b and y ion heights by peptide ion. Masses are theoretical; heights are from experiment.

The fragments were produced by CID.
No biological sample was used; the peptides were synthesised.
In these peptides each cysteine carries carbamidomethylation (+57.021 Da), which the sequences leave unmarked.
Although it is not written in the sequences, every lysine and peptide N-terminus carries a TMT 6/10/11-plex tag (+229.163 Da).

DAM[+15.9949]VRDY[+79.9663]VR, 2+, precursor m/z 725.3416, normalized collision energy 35
[274.187]=20 = y2
[345.197]=829 = b1
[394.676]=20 = y5++
[416.234]=50 = b2
[467.237]=30 = b6++
[517.217]=999 = y3
[517.728]=240 = y7++
[553.247]=460 = y8++
[563.270]=90 = b3
[588.752]=50 = b7++
[632.244]=190 = y4
[638.286]=90 = b8++
[662.338]=290 = b4
[788.345]=60 = y5
[818.439]=80 = b5
[887.414]=120 = y6
[933.466]=769 = b6
[1034.449]=40 = y7
[1105.486]=749 = y8
[1176.496]=20 = b7
[1275.564]=110 = b8

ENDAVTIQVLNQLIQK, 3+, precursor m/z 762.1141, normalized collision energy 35
[359.213]=32 = b1
[365.755]=32 = y4++
[376.276]=709 = y1
[429.784]=64 = y5++
[473.256]=644 = b2
[504.334]=999 = y2
[543.348]=64 = y7++
[588.283]=97 = b3
[592.882]=64 = y8++
[617.418]=870 = y3
[659.320]=258 = b4
[730.502]=838 = y4
[858.561]=129 = y5
[859.436]=97 = b6
[906.543]=387 = y14++
[972.520]=644 = b7
[1085.688]=97 = y7
[1100.578]=129 = b8
[1199.647]=161 = b9
[1312.731]=97 = b10
[1426.774]=64 = b11

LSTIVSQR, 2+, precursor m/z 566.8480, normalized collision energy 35
[175.119]=296 = y1
[245.143]=20 = y4++
[303.178]=82 = y2
[343.254]=418 = b1
[390.210]=122 = y3
[430.286]=184 = b2
[489.278]=194 = y4
[531.334]=347 = b3
[602.362]=122 = y5
[644.418]=846 = b4
[703.410]=235 = y6
[743.486]=999 = b5
[790.442]=999 = y7
[830.518]=326 = b6
[958.577]=428 = b7